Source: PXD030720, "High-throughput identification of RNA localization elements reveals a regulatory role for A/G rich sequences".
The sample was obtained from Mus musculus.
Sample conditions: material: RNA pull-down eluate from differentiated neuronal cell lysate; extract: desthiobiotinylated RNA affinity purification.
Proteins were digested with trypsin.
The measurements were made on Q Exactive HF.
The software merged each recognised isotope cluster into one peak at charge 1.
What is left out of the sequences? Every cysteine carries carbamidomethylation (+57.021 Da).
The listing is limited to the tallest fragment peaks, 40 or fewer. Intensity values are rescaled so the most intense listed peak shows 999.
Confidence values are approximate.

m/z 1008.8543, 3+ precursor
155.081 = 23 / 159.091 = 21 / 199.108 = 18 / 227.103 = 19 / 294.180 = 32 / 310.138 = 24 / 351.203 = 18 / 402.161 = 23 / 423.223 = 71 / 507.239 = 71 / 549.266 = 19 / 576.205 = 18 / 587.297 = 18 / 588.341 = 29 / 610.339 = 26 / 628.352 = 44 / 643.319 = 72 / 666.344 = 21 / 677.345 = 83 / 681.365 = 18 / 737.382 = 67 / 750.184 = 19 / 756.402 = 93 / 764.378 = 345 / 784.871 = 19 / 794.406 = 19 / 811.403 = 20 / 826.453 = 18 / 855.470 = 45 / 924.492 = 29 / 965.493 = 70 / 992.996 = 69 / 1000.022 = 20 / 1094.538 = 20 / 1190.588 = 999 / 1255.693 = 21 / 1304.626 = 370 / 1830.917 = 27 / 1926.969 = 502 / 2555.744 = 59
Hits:
1) WAQSGLIVSVGPPVESINPETVSGLSTGDK | fairly confident
Modifications: none
Chemical formula: C133H214N34O46
Precursor error: -1.3 ppm
Intensity explained: 80%
Bonds covered: 9 of 29
Explained peaks: 1190.59 y12, 1926.97 y19, 1304.63 y13, 764.38 y8, 756.40 b7, 677.35 y7, 643.32 b6, 507.24 y5, 423.22 y9-H2O^2+, 855.47 b8, 294.18 int(PPV), 924.49 b9-H2O, 155.08 int(GP), 159.09 immonium W, 227.10 int(PE), 199.11 int(PE-CO), 351.20 int(VGPP)